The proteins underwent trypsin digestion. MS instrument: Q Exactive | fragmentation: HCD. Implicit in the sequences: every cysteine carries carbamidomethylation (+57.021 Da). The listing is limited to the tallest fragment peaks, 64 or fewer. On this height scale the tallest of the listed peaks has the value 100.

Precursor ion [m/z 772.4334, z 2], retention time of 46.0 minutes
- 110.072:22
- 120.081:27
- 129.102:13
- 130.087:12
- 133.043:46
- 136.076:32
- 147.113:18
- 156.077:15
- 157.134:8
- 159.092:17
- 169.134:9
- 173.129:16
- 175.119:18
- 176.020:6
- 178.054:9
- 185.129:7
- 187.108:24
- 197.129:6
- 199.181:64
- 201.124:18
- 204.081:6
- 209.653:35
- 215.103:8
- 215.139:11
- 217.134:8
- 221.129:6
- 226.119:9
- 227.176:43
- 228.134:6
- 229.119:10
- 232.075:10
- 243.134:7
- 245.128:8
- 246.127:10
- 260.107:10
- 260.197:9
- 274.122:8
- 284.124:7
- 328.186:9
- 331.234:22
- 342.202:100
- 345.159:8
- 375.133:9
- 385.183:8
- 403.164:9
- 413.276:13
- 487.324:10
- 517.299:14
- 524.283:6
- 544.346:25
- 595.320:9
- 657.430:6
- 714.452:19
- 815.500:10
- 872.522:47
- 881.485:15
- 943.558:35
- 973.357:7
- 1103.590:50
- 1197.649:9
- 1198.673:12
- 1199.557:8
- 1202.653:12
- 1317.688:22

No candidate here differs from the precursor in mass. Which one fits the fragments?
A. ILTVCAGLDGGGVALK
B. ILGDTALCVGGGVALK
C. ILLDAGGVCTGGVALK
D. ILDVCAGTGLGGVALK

Pick D, ILDVCAGTGLGGVALK. Match counts for b and y ions: 7 for A, 7 for B, 7 for C and 15 for D.

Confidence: 0.99
Ion assignments: 342.20 b3; 199.18 a2; 1103.59 y12; 872.52 y10; 133.04 imm C(cam); 227.18 b2; 943.56 y11; 544.35 y6; 187.11 int(DV-CO); 331.23 y3; 1317.69 y14; 714.45 y8; 147.11 y1; 201.12 int(LD-CO); 129.10 y1-H2O; 413.28 y4-NH3; 130.09 y1-NH3; 1202.65 y13; 229.12 int(LD); 260.11 int(VC); 815.50 y9; 487.32 y5; 232.08 int(CA); 375.13 int(DVC); 328.19 int(LDV); 260.20 y2; 215.10 int(DV); 157.13 int(AL-CO); 185.13 int(AL); 228.13 int(GLG); 657.43 y7; 204.08 int(CA-CO)